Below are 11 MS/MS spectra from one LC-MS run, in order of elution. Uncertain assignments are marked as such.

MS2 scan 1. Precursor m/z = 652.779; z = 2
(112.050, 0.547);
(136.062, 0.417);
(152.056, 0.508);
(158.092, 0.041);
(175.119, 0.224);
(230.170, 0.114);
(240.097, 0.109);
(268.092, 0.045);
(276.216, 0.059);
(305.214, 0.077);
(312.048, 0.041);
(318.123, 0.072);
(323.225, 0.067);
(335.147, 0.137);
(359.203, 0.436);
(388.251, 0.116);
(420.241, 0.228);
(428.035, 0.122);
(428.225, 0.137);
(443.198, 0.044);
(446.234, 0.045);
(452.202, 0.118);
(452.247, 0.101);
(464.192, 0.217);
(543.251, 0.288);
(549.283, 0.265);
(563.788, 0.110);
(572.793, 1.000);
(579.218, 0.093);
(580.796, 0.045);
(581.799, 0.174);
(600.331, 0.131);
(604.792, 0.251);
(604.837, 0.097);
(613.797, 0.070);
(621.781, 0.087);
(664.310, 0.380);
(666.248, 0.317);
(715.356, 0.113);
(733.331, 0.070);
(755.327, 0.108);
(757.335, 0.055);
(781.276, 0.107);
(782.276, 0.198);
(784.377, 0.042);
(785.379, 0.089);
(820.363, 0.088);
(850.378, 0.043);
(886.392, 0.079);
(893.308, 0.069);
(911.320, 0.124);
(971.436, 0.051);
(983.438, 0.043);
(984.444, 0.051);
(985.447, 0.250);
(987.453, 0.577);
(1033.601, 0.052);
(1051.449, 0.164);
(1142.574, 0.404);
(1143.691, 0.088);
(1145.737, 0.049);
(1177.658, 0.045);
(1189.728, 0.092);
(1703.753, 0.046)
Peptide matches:
1) [TMTpro]-M[Oxidation]PDDS[Phospho]PSR (confidence 90%)
Modified residues: a TMTpro tag on the N-terminus, oxidation on M1 and phosphorylation on S5 | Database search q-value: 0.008 | Order not fixed by the main ion series: P2-S5, P6-S7
Fragment annotation: y1 at 175.119, y3 at 359.203, b1 at 452.247, y1-NH3 at 158.092, y4-H3PO4 at 428.225, y5-H3PO4 at 543.251, y7-H3PO4 at 755.327, b3-CH4SO at 600.331, b4-CH4SO at 715.356, cleaved tag at 305.214

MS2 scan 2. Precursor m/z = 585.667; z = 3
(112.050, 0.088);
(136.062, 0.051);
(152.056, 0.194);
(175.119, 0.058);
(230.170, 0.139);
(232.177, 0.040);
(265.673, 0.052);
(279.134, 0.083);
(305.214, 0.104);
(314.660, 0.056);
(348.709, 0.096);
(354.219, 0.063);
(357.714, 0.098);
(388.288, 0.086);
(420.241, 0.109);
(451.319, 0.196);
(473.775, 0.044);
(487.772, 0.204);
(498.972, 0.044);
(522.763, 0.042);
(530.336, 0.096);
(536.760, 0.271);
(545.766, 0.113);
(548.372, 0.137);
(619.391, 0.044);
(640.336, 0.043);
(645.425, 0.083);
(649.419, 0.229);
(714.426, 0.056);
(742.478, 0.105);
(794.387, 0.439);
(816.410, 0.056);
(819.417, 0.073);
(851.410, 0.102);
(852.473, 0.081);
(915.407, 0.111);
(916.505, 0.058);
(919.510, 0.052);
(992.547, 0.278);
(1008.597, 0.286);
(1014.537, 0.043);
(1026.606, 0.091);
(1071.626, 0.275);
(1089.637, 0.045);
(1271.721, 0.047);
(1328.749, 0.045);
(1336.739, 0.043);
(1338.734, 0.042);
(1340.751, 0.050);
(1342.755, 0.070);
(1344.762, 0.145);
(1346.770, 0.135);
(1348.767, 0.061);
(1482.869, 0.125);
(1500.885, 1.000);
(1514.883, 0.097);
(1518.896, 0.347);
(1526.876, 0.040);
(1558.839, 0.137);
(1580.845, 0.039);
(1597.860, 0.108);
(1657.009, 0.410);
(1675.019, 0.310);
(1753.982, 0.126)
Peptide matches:
1) [TMTpro]-DSK[TMTpro]S[Phospho]PTK[TMTpro] (confidence 75%)
2) [TMTpro]-DS[Phospho]K[TMTpro]SPTK[TMTpro] (confidence 5%)
3) [TMTpro]-DSK[TMTpro]SPT[Phospho]K[TMTpro] (confidence 5%)
The peaks do not settle the modification site.
Fragment annotation, taking the likeliest candidate: y1 at 451.319, y3 at 649.419, y4 at 816.410, b1 at 420.241, y6-H3PO4++ at 619.391, b4-H3PO4 at 1008.597, cleaved tag at 305.214

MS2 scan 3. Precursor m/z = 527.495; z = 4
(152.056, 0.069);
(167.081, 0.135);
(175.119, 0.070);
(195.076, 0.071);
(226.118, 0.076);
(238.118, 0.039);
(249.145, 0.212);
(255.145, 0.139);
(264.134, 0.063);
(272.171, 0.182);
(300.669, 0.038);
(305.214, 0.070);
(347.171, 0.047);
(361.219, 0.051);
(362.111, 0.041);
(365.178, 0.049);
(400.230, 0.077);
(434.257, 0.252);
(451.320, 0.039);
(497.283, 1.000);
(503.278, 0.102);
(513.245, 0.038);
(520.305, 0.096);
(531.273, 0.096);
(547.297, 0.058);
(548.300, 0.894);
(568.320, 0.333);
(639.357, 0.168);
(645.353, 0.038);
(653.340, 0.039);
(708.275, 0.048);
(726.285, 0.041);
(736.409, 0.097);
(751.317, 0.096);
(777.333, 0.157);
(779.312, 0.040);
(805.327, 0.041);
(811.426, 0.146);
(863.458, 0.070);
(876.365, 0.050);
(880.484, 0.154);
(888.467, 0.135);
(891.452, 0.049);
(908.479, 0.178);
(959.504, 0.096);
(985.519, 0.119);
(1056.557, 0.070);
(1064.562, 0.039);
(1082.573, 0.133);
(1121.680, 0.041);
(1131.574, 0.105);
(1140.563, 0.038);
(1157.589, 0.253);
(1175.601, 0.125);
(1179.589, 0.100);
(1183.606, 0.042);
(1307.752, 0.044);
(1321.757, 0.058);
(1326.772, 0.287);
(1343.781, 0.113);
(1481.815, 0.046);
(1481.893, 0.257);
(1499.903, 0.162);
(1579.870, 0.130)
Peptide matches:
1) [TMTpro]-ENPPS[Phospho]PPTS[Phospho]PAAPQPR (confidence 80%)
2) [TMTpro]-ENPPS[Phospho]PPT[Phospho]SPAAPQPR (confidence 15%)
The peaks do not settle the modification site.
Fragment annotation, taking the likeliest candidate: y1 at 175.119, y2 at 272.171, y3 at 400.230, y4 at 497.283, y4++ at 249.145, y5 at 568.320, y6 at 639.357, y7 at 736.409, b1 at 434.257, b2 at 548.300, b3 at 645.353, y2-NH3 at 255.145, b2-NH3 at 531.273, b5-H3PO4 at 811.426, b6-H3PO4 at 908.479, a2 at 520.305, internal-PQ at 226.118, internal-PPS[Phospho] at 362.111, cleaved tag at 305.214

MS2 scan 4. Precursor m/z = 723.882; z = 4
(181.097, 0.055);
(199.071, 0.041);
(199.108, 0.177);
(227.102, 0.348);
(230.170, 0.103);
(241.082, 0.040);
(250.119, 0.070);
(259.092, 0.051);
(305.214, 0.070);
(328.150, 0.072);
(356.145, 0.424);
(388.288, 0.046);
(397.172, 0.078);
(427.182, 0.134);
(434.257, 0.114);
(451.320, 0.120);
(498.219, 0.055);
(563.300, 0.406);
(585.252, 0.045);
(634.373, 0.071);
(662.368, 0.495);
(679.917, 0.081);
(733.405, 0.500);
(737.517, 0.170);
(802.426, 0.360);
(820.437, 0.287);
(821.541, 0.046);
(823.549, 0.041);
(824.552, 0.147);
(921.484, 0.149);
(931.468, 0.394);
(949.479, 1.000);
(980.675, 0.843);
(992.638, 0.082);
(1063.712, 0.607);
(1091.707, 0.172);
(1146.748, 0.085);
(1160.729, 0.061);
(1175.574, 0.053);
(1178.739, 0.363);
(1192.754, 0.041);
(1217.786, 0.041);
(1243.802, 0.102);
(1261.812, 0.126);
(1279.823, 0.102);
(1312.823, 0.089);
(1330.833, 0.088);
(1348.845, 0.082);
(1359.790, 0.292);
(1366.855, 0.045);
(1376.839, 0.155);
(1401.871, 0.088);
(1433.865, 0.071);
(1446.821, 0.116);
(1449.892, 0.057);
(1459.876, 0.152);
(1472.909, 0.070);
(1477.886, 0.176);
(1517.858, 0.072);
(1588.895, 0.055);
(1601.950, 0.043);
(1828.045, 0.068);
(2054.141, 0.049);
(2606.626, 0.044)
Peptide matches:
1) [TMTpro]-EEVASEPEEAASPTT[Phospho]PK[TMTpro]K[TMTpro] (confidence 85%)
2) [TMTpro]-EEVASEPEEAAS[Phospho]PTTPK[TMTpro]K[TMTpro] (confidence 10%)
The peaks do not settle the modification site.
Modified residues: a TMTpro tag on the N-terminus, phosphorylation on T15, a TMTpro tag on K17 and a TMTpro tag on K18 | Order not fixed by the main ion series: P7-E8, P13-T15, P16-K17
Fragment annotation, taking the likeliest candidate: y1 at 451.320, y3 at 980.675, y6 at 1359.790, y7 at 1446.821, y8 at 1517.858, y9 at 1588.895, b1 at 434.257, b2 at 563.300, b3 at 662.368, b4 at 733.405, b5 at 820.437, b6 at 949.479, b8 at 1175.574, y4-H3PO4 at 1063.712, y6-H3PO4 at 1261.812, y7-H3PO4 at 1348.845, b5-H2O at 802.426, b6-H2O at 931.468, a3 at 634.373, a6 at 921.484, internal-PT-H2O at 181.097, internal-PT at 199.108, internal-EP at 227.102, internal-EE-H2O at 241.082, internal-EE at 259.092, internal-EPE at 356.145, internal-PEEA at 427.182, internal-PEEAA at 498.219, internal-PEEAAS at 585.252, cleaved tag at 305.214

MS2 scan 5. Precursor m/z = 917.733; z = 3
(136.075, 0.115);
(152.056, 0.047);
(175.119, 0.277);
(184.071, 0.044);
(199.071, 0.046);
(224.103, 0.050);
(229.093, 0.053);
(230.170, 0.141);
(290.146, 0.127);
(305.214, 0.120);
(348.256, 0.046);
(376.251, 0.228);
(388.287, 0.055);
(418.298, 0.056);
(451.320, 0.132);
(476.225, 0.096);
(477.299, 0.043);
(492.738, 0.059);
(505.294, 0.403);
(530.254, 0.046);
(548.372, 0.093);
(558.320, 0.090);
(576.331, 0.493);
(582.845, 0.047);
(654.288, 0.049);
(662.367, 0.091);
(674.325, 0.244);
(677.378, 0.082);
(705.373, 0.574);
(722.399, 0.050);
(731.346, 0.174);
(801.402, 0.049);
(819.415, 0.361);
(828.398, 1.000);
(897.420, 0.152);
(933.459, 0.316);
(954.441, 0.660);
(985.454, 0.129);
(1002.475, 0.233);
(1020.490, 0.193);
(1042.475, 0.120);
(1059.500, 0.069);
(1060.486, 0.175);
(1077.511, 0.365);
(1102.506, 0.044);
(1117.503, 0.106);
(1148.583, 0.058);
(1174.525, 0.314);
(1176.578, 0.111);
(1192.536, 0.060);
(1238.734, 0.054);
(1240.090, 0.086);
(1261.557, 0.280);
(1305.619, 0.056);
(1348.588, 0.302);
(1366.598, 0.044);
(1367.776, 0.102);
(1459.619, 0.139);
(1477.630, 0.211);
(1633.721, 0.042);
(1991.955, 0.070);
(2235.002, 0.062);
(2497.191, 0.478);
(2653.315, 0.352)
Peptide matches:
1) [TMTpro]-AEAENNSGVESSGYGS[Phospho]PGPTWDR (confidence 99%)
Modified residues: a TMTpro tag on the N-terminus and phosphorylation on S16 | Order not fixed by the main ion series: S11-S16, P19-T20
Fragment annotation: y1 at 175.119, y2 at 290.146, y3 at 476.225, y5 at 674.325, y6 at 731.346, y7 at 828.398, b1 at 376.251, b2 at 505.294, b3 at 576.331, b4 at 705.373, b5 at 819.415, b6 at 933.459, b7 at 1020.490, b8 at 1077.511, b9 at 1176.578, b10 at 1305.619, y8-H3PO4 at 897.420, y9-H3PO4 at 954.441, y10-H3PO4 at 1117.503, y11-H3PO4 at 1174.525, y12-H3PO4 at 1261.557, y13-H3PO4 at 1348.588, y14-H3PO4 at 1477.630, y16-H3PO4 at 1633.721, b3-H2O at 558.320, b5-H2O at 801.402, b7-H2O at 1002.475, b8-H2O at 1059.500, b8-NH3 at 1060.486, a1 at 348.256, a2 at 477.299, a4 at 677.378, a9 at 1148.583, internal-NN at 229.093, internal-PGPTWD at 654.288, Y immonium at 136.075, cleaved tag at 305.214

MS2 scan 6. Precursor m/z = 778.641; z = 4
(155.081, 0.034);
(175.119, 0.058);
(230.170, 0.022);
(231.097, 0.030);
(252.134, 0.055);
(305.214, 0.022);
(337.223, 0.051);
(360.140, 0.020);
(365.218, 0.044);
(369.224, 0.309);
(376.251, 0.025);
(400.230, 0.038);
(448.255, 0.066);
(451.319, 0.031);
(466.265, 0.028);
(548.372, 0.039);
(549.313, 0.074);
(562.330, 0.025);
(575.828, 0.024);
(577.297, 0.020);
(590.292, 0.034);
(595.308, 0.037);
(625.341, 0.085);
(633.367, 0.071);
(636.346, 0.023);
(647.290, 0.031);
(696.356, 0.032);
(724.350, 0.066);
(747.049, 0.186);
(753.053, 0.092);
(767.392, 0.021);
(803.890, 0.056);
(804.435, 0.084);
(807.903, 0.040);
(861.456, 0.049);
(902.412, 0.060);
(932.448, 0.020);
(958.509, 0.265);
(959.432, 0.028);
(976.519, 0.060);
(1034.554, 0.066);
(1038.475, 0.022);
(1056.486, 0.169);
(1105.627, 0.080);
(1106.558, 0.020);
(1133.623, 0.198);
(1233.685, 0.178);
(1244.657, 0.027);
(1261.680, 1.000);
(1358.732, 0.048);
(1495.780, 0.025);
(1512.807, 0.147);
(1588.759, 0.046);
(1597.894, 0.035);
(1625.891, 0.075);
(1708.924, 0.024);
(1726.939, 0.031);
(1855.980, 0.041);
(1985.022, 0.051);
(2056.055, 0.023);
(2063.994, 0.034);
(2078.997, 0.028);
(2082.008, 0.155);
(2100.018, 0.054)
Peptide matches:
1) [TMTpro]-RTPSNSSVQPPGLTEEAPGPASPT[Phospho]PPR (confidence 95%)
Modified residues: a TMTpro tag on the N-terminus and phosphorylation on T24 | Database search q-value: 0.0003 | Order not fixed by the main ion series: R1-S7, P11-G12, P20-S22, P23-T24
Fragment annotation: y1 at 175.119, y3 at 369.224, y5 at 647.290, y8 at 902.412, y9 at 959.432, y10 at 1056.486, b7 at 1034.554, b8 at 1133.623, b9 at 1261.680, b10 at 1358.732, b12 at 1512.807, b13 at 1625.891, b14 at 1726.939, b15 at 1855.980, b16 at 1985.022, b17 at 2056.055, y5-H3PO4 at 549.313, y6-H3PO4 at 636.346, y8-H3PO4 at 804.435, y9-H3PO4 at 861.456, y10-H3PO4 at 958.509, y10-H2O at 1038.475, b4-NH3++ at 365.218, b9-NH3 at 1244.657, b12-NH3 at 1495.780, b14-H2O at 1708.924, a8 at 1105.627, a9 at 1233.685, a13 at 1597.894, internal-PG at 155.081, internal-TE at 231.097, internal-PPG at 252.134, internal-TEE at 360.140, internal-PPGLT at 466.265, internal-PPGLTE at 595.308, cleaved tag at 305.214

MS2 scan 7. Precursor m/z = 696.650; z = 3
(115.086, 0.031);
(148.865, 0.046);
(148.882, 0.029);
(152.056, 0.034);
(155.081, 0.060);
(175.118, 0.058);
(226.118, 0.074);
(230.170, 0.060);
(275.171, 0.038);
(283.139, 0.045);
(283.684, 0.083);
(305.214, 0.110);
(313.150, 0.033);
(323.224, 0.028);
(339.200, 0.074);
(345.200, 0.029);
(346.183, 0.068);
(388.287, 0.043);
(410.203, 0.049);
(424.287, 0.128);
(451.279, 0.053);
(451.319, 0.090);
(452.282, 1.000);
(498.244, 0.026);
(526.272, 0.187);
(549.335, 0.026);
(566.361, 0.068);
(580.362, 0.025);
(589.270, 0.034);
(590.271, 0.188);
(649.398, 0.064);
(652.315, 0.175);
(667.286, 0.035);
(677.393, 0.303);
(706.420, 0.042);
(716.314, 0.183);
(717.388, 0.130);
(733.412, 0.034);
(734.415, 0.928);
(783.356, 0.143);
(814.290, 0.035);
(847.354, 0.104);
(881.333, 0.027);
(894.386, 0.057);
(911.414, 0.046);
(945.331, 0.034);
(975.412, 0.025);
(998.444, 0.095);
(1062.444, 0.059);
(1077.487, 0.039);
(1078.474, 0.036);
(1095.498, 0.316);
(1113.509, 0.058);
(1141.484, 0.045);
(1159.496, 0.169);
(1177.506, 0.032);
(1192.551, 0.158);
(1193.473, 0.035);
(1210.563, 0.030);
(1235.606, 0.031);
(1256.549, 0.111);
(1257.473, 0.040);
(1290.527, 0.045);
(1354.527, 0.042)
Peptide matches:
1) [TMTpro]-FPQGPPSQMGS[Phospho]PM[Oxidation]GNR (confidence 99%)
Modified residues: a TMTpro tag on the N-terminus, phosphorylation on S11 and oxidation on M13 | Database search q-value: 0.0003 | Order not fixed by the main ion series: P6-Q8, G10-S11, P12-M13, G14-N15
Fragment annotation: y1 at 175.118, y3 at 346.183, y5 at 590.271, y7 at 814.290, y8 at 945.331, y11 at 1257.473, y12 at 1354.527, b1 at 452.282, b2 at 549.335, b3 at 677.393, b4 at 734.415, y5-CH4SO at 526.272, y7-H3PO4 at 716.314, y8-H3PO4 at 847.354, y8-CH4SO at 881.333, y9-H3PO4 at 975.412, y10-H3PO4 at 1062.444, y11-H3PO4 at 1159.496, y11-CH4SO at 1193.473, y12-H3PO4 at 1256.549, y12-CH4SO at 1290.527, b4-NH3 at 717.388, a1 at 424.287, a3 at 649.398, a4 at 706.420, internal-GP at 155.081, internal-PQ at 226.118, internal-PQG at 283.139, internal-PSQ at 313.150, internal-PPSQ at 410.203, cleaved tag at 305.214

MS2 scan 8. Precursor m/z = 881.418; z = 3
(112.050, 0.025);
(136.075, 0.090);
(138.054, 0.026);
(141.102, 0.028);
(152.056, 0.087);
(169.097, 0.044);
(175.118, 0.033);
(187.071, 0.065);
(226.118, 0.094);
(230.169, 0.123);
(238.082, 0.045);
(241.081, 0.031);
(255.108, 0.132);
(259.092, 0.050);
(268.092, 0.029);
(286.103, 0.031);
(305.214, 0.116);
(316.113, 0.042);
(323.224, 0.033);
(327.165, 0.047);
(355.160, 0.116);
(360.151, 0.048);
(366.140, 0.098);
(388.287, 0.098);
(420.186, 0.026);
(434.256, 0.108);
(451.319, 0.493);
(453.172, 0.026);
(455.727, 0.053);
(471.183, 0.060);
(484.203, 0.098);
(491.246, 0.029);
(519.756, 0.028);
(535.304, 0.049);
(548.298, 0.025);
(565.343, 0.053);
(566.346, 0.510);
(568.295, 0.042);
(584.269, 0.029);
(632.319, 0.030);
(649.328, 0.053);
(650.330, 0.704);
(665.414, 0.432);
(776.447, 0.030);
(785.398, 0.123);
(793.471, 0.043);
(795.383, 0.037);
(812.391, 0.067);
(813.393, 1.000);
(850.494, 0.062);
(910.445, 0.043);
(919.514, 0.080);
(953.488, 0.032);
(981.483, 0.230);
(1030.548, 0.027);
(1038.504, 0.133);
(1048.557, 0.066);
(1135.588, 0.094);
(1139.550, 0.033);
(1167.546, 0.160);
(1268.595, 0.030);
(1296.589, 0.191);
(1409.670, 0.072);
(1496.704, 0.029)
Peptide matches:
1) [TMTpro]-ETDYPAGEELSES[Phospho]GQVDK[TMTpro] (confidence 98%)
Modified residues: a TMTpro tag on the N-terminus, phosphorylation on S13 and a TMTpro tag on K18 | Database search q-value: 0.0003 | Order not fixed by the main ion series: E12-S13
Fragment annotation: y1 at 451.319, y2 at 566.346, y3 at 665.414, y4 at 793.471, y5 at 850.494, b1 at 434.256, b2 at 535.304, b3 at 650.330, b4 at 813.393, b5 at 910.445, b6 at 981.483, b7 at 1038.504, b8 at 1167.546, b9 at 1296.589, b10 at 1409.670, b11 at 1496.704, y4-NH3 at 776.447, y6-H3PO4 at 919.514, y7-H3PO4 at 1048.557, y8-H3PO4 at 1135.588, y8-H3PO4++ at 568.295, b3-H2O at 632.319, b4-H2O at 795.383, a4 at 785.398, a6 at 953.488, a8 at 1139.550, a9 at 1268.595, internal-PA-CO at 141.102, internal-PA at 169.097, internal-GE at 187.071, internal-PAG at 226.118, internal-EE-H2O at 241.081, internal-EE at 259.092, internal-GEE at 316.113, internal-PAGE at 355.160, internal-PAGEE at 484.203, Y immonium at 136.075, cleaved tag at 305.214

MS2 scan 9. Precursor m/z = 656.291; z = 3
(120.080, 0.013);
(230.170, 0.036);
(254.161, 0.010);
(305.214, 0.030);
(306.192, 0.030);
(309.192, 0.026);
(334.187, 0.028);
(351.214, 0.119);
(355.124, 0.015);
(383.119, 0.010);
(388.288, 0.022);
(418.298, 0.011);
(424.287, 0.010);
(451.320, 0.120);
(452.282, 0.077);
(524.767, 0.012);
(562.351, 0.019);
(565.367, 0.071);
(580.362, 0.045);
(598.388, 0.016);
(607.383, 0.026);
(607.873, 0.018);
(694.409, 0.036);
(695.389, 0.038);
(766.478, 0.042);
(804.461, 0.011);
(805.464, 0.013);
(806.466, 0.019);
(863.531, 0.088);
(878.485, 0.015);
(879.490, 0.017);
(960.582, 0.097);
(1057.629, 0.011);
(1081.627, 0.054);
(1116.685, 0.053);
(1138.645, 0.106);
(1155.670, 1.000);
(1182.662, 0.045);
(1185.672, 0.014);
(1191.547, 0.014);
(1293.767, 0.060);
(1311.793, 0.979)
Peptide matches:
1) [TMTpro]-FLES[Phospho]DS[Phospho]EDEK[TMTpro] (confidence 90%)
Modified residues: a TMTpro tag on the N-terminus, phosphorylation on S4, phosphorylation on S6 and a TMTpro tag on K10 | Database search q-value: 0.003 | Order not fixed by the main ion series: S4-E7
Fragment annotation: y1 at 451.320, y2 at 580.362, y3 at 695.389, b1 at 452.282, b2 at 565.367, b3 at 694.409, y2-H2O at 562.351, a1 at 424.287, F immonium at 120.080, cleaved tag at 305.214

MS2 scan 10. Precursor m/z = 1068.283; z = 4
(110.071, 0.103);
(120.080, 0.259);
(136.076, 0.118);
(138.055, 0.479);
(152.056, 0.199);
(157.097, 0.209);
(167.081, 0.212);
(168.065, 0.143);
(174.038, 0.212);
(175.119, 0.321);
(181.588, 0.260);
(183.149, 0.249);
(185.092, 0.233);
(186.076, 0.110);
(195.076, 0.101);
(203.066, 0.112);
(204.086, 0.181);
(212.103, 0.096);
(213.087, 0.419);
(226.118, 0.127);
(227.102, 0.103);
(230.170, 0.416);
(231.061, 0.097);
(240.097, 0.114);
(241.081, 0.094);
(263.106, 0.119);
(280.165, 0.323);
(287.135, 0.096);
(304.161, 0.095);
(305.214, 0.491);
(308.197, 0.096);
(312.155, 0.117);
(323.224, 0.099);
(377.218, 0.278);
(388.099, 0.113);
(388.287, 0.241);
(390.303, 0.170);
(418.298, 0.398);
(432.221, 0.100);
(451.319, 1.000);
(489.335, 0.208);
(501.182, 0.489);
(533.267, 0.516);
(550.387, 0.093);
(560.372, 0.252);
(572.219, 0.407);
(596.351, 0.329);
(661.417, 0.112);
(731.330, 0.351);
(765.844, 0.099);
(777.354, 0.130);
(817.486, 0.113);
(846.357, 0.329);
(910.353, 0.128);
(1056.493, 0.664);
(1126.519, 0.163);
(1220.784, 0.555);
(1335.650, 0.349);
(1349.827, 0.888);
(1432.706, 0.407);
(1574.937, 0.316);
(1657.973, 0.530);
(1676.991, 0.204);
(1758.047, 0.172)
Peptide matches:
1) [TMTpro]-LAALK[TMTpro]DEPQTVPDVPSFGDSPPLS[Phospho]PIDM[Oxidation]DTQER (confidence 55%)
2) [TMTpro]-LAALK[TMTpro]DEPQTVPDVPSFGDS[Phospho]PPLSPIDM[Oxidation]DTQER (confidence 25%)
3) [TMTpro]-LAALK[TMTpro]DEPQTVPDVPS[Phospho]FGDSPPLSPIDM[Oxidation]DTQER (confidence 5%)
The peaks do not settle the modification site.
Fragment annotation, taking the likeliest candidate: y1 at 175.119, y2 at 304.161, y3 at 432.221, y4 at 533.267, y7 at 910.353, b1 at 418.298, b2 at 489.335, b3 at 560.372, b6 at 1220.784, b7 at 1349.827, b9 at 1574.937, y2-NH3 at 287.135, y6-CH4SO at 731.330, y7-CH4SO at 846.357, y9-CH4SO at 1056.493, b10-H2O at 1657.973, a1 at 390.303, internal-PPL at 308.197, internal-VPD at 312.155, internal-LK[TMTpro]D at 661.417, F immonium at 120.080, cleaved tag at 305.214

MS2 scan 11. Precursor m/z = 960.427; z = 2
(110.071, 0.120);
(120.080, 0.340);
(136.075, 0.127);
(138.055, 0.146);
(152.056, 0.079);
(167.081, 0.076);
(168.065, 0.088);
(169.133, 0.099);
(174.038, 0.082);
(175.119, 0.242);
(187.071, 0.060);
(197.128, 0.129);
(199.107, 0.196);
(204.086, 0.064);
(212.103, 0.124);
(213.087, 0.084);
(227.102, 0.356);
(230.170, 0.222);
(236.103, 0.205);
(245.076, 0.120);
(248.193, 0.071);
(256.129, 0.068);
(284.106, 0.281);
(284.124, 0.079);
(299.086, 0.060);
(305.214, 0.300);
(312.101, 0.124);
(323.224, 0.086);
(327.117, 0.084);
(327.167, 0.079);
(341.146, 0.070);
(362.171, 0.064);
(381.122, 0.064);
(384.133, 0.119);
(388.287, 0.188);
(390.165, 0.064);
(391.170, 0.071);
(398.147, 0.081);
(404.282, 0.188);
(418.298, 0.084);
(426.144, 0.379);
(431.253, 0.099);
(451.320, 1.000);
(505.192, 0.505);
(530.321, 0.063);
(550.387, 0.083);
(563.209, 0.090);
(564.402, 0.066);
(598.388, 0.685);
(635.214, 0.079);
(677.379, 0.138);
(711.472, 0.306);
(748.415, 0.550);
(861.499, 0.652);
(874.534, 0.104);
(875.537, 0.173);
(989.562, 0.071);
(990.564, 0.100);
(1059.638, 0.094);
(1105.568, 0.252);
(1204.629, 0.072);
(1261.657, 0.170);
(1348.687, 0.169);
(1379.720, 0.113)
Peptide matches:
1) [Acetyl]-S[Phospho]SMNPEYDYLFK[TMTpro] (confidence 45%)
2) [Acetyl]-SS[Phospho]MNPEYDYLFK[TMTpro] (confidence 25%)
3) [Acetyl]-SSMNPEY[Phospho]DYLFK[TMTpro] (confidence 20%)
The peaks do not settle the modification site.
Fragment annotation, taking the likeliest candidate: y1 at 451.320, y2 at 598.388, y3 at 711.472, y4 at 874.534, y5 at 989.562, internal-NPE at 341.146, internal-PEY at 390.165, internal-PEYD at 505.192, F immonium at 120.080, Y immonium at 136.075, cleaved tag at 305.214

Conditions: The analysed material came from Mus musculus. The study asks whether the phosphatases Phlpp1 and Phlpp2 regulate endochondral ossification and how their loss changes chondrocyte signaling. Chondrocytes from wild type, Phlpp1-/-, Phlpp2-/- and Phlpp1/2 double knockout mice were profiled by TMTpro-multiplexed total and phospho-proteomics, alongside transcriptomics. Conditions of this sample: material: chondrocytes; extract: phosphopeptide enriched (Fe-NTA); fraction: 02. The digestion used trypsin. Acquired on Orbitrap Fusion Lumos.